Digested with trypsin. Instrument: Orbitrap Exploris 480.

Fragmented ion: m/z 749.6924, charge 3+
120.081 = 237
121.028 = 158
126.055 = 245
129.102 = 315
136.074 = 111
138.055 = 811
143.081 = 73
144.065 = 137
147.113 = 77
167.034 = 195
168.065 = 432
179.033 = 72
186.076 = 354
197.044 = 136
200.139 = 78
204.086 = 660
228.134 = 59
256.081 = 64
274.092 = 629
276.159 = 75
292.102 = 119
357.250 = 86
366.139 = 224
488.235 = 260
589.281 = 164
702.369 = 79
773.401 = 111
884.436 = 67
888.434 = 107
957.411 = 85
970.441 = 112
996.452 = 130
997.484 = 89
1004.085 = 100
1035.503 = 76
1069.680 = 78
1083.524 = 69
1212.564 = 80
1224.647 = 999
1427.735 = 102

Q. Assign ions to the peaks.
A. 129.102 (y1-H2O+), 488.235 (y4+), 120.081 (Imm-F), 589.281 (y5+), 996.452 (y17++), 970.441 (b9+), 773.401 (y7+), 888.434 (y8+), 1212.564 (b11+), 702.369 (y6+), 147.113 (y1+), 1035.503 (y9+), 276.159 (y2+), 143.081 (b2+), 1083.524 (b10+)

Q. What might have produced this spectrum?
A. AALPDRC[Carbamidomethyl]EGIEFDAITPDEK
Estimated confidence: near certain